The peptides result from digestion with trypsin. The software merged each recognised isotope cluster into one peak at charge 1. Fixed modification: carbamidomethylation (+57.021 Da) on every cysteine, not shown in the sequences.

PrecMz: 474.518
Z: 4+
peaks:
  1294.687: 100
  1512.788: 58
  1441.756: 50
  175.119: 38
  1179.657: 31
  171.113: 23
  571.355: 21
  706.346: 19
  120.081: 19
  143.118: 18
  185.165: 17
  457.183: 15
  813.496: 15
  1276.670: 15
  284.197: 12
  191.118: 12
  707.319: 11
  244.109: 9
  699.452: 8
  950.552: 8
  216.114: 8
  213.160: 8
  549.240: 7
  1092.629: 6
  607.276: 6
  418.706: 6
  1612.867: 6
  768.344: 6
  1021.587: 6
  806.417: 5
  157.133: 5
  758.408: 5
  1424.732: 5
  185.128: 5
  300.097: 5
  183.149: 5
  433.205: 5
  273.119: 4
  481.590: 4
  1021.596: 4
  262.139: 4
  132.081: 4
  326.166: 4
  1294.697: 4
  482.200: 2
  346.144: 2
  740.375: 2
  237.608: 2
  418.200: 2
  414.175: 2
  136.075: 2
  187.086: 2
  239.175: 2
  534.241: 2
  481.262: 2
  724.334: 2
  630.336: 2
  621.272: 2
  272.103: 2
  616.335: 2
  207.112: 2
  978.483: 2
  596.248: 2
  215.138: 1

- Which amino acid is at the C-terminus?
  Arginine [R].

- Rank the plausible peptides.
  * VALVAFN(deam)SAAHNKPSLVR, probability 95%

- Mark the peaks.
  [(1294.687, "y12"), (1512.788, "y14"), (1441.756, "y13"), (175.119, "y1"), (1179.657, "y11"), (171.113, "b2"), (571.355, "y5"), (120.081, "imm. F"), (143.118, "a2"), (185.165, "int. LV-CO"), (813.496, "y7"), (1276.670, "y12-H2O"), (284.197, "b3"), (699.452, "y6"), (950.552, "y8"), (213.160, "int. LV"), (1092.629, "y10"), (1021.587, "y9"), (157.133, "int. AL-CO"), (1424.732, "y13-NH3"), (185.128, "int. AL"), (433.205, "int. VAFN(deam)"), (481.262, "y13^3")]

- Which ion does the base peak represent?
  m/z 1294.687 is labelled y12, which refers to the last 12 residues (NSAAHNKPSLVR), charge 1+.

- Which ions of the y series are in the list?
  y1, y5, y6, y7, y8, y9, y10, y11, y12, y13 and y14.